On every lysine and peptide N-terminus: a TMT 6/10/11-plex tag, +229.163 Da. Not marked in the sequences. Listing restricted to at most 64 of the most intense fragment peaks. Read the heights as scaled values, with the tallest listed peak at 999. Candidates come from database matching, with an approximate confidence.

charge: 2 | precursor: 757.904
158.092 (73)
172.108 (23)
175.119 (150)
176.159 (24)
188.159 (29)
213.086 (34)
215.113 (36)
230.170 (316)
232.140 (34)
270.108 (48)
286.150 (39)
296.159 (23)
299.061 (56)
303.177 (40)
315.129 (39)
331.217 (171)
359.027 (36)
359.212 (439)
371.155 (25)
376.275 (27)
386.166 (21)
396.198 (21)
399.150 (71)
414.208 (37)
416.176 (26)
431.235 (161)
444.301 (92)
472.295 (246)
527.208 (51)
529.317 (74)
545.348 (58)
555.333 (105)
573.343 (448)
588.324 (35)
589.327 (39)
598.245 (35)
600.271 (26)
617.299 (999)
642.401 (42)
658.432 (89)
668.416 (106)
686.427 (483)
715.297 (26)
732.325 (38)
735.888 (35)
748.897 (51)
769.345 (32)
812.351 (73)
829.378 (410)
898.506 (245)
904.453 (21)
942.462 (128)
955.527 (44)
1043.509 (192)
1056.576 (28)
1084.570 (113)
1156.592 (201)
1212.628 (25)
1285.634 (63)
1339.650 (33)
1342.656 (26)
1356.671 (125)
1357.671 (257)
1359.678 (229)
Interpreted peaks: {"175.119": "y1 +R", "232.140": "y2 +G", "303.177": "y3 +A", "431.235": "y4 +Q", "617.299": "y6 +GE", "732.325": "y7 +D", "829.378": "y8 +P", "942.462": "y9 +L", "1043.509": "y10 +T", "1156.592": "y11 +L", "359.212": "b1 +E", "472.295": "b2 +L", "573.343": "b3 +T", "686.427": "b4 +L", "898.506": "b6 +PD", "955.527": "b7 +G", "1084.570": "b8 +E", "1212.628": "b9 +Q", "158.092": "y1-NH3", "215.113": "y2-NH3", "286.150": "y3-NH3", "414.208": "y4-NH3", "600.271": "y6-NH3", "715.297": "y7-NH3", "812.351": "y8-NH3", "555.333": "b3-H2O", "668.416": "b4-H2O", "331.217": "a1", "444.301": "a2", "545.348": "a3", "658.432": "a4", "1056.576": "a8", "748.897": "p-H2O^2", "213.086": "int(PD)", "270.108": "int(PDG)", "315.129": "int(GEQ)", "386.166": "int(GEQA)", "399.150": "int(PDGE)", "527.208": "int(PDGEQ)", "598.245": "int(PDGEQA)", "230.170": "intact tag"}
Rank 1: ELTLPDGEQAGR, probability 0.99
Molecular formula: C61[13C]4H108N17[15N]O23; Calculated monoisotopic mass: 1513.7939 Da; Matched intensity: 82%; Cleavages seen: 11 of 11; Protein: LD13361p (Snx27, Q9W486); Taxon: Drosophila melanogaster; Neutral mass: 1513.793 Da; Order taken from the database: none

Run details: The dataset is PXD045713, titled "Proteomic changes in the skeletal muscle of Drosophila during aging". Organism: Drosophila melanogaster. Conditions of this sample: run type: fraction series; strain: w1118; material: thorax (skeletal muscle), male; mixed conditions: age 1 week and 8 weeks; fraction: 5. The protease used was trypsin. Recorded with HCD fragmentation (instrument: Orbitrap Fusion).